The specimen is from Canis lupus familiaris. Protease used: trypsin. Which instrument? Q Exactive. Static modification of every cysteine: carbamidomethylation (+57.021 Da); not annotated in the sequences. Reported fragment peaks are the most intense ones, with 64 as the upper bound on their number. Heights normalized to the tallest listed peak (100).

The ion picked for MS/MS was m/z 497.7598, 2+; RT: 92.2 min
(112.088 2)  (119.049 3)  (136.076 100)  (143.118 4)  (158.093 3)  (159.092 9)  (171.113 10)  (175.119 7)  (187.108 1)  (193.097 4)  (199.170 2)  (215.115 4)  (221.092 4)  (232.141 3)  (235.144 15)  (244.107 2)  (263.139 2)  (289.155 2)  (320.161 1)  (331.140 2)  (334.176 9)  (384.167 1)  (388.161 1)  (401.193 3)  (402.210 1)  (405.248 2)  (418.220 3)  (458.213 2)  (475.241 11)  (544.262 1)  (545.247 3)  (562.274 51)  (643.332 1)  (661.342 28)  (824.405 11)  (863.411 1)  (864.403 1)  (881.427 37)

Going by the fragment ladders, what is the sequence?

Taking the precursor at m/z 497.7598 with its charge of 2+, we get a neutral mass of 993.505 Da.

y-ion series, C-terminus onward, starting at 19.018 (water plus a proton):
y1 175.119: +156.101 = R
y2 232.141: +57.022 = G
y3 418.220: +186.079 = W
y4 475.241: +57.021 = G
y5 562.274: +87.033 = S
y6 661.342: +99.068 = V
y7 824.405: +163.063 = Y
y8 881.427: +57.022 = G
Between the last y ion and the whole peptide (MH+): 113.09 = L/I

Beginning at a proton (1.007), read the b ions from the N-terminus:
b2 171.113: +170.106 = a gap that could be A + V, or G + L/I
b3 334.176: +163.063 = Y

The peptide IGYVSGWGR is the match, with a theoretical mass of 993.503 Da. Telling L from I takes more than these masses.

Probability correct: 99%
Fragment matches: 112.088 is R-NH3 immonium | 136.076 is Y immonium | 143.118 is a2 | 158.093 is y1-NH3 | 159.092 is W immonium | 171.113 is b2 | 175.119 is y1 | 187.108 is int VS | 193.097 is int GY-CO | 215.115 is y2-NH3 | 221.092 is int GY | 232.141 is y2 | 235.144 is int YV-CO | 244.107 is int GW | 263.139 is int YV | 320.161 is int GYV | 331.140 is int SGW | 334.176 is b3 | 388.161 is int SGWG | 401.193 is y3-NH3 | 418.220 is y3 | 458.213 is y4-NH3 | 475.241 is y4 | 544.262 is y5-H2O | 545.247 is y5-NH3 | 562.274 is y5 | 643.332 is y6-H2O | 661.342 is y6 | 824.405 is y7 | 863.411 is y8-H2O | 864.403 is y8-NH3 | 881.427 is y8